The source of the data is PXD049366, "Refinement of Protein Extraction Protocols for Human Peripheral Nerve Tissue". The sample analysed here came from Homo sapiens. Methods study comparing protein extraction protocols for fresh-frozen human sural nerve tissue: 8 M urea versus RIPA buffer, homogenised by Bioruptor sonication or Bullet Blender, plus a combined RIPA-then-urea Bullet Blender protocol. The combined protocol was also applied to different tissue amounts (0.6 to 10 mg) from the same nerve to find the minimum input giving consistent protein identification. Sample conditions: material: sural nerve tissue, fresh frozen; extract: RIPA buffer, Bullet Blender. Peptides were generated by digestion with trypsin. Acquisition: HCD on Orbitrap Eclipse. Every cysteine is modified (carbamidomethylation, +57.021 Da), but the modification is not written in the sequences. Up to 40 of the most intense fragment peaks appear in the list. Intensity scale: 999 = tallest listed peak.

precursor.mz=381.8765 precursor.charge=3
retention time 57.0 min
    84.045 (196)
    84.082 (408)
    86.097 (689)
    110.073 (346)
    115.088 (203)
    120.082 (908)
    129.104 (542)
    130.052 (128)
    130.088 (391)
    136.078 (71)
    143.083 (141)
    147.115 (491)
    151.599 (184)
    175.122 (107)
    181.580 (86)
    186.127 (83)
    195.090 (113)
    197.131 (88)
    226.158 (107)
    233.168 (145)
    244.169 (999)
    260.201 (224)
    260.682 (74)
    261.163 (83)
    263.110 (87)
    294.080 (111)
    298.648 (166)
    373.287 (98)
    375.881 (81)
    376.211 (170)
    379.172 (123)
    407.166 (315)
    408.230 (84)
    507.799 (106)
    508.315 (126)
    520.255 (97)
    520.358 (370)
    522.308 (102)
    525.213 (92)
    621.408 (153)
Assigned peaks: [(147.12, "y1"), (260.20, "y2"), (373.29, "y3"), (520.36, "y4"), (260.68, "y4 2+"), (507.80, "y9 2+"), (525.21, "b5"), (263.11, "b5 2+"), (129.10, "y1-H2O"), (130.09, "y1-NH3"), (375.88, "precursor-H2O 3+"), (376.21, "precursor-NH3 3+"), (195.09, "internal-GH"), (233.17, "internal-FL-CO"), (261.16, "internal-FL"), (84.08, "immonium K-NH3"), (86.10, "immonium L/I"), (110.07, "immonium H"), (120.08, "immonium F")]
Peptide call: Q[Deamidated]GHNSVFLIK
Certainty: moderate, 65%
Other possibilities: QGHN[Deamidated]SVFLIK (very low, 35%)
Organism: Homo sapiens